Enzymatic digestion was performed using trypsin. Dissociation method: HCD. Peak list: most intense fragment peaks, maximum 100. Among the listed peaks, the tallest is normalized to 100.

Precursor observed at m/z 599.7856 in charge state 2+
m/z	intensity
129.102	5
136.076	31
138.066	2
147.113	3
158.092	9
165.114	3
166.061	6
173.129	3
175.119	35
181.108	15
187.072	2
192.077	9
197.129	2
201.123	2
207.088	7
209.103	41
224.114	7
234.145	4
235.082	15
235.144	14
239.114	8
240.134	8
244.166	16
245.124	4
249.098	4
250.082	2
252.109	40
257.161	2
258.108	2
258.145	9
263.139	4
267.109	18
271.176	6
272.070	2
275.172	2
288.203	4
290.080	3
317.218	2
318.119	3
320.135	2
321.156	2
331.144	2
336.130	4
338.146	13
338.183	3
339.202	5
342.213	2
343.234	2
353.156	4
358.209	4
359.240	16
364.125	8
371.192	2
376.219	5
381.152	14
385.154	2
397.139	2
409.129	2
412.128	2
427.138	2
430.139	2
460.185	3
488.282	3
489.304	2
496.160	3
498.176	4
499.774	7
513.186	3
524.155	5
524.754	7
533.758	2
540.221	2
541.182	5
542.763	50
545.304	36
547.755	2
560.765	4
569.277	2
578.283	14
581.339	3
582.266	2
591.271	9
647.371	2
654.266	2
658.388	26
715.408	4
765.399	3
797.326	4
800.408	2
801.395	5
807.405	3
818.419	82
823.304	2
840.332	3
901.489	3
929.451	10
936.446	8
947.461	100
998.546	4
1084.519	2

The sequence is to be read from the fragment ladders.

The uncharged mass of the precursor at m/z 599.7856 (2+) is 1197.557 Da.

y ladder, starting at 19.018 for water plus a proton, read from the C-terminus:
y1 175.119: +156.101 = R
y2 288.203: +113.084 = L/I
y3 359.240: +71.037 = A
y4 488.282: +129.042 = E
y5 545.304: +57.022 = G
y6 658.388: +113.084 = L/I
y7 818.419: +160.031 = C(+57.02)
y8 947.461: +129.042 = E
y9 1084.519: +137.058 = H
Beyond the last y ion, up to the whole peptide (MH+): 114.04 = perhaps N, or G + G

Stepping through the b ions from the N-terminus, beginning from a proton (1.007):
b2 252.109: +251.102 = possibly H + N
b3 381.152: +129.043 = E
b4 541.182: +160.030 = C(+57.02)
b5 654.266: +113.084 = L/I
b? 840.332: +186.066 = possibly W, or A + D, or E + G
End of the b ladder to MH+ - H2O: 340.22 = a gap that this step does not resolve

Combined: {114.04}HEC(cam)LGEALR. These steps give only the mass of each gap. Read L as L or I.

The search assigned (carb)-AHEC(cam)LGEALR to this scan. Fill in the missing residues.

The gap of 114.04 is (carb)-A, calculated 114.043.
The whole peptide comes to 1197.556 Da, against 1197.557 measured.

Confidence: secure, 99%
Fragment ions: y1 (175.119); y2 (288.203); y3 (359.240); y4 (488.282); y5 (545.304); y6 (658.388); y7 (818.419); y8 (947.461); y9 (1084.519); y9^2 (542.763); b2 (252.109); b3 (381.152); b4 (541.182); b5 (654.266); b7 (840.332); y1-NH3 (158.092); y2-NH3 (271.176); y3-NH3 (342.213); y7-H2O (800.408); y7-NH3 (801.395); y8-H2O (929.451); y9-H2O^2 (533.758); a2 (224.114); a3 (353.156); a4 (513.186); precursor-NH3^2 (591.271); int. GE (187.072); int. HE-CO (239.114); int. HE-H2O (249.098); int. GEA (258.108); int. HE (267.109); int. EC(cam)-H2O (272.070); int. EC(cam) (290.080); int. C(cam)LG (331.144); int. LGEA (371.192); int. HEC(cam)-H2O (409.129); int. HEC(cam) (427.138); int. EC(cam)LG (460.185); int. HEC(cam)L (540.221)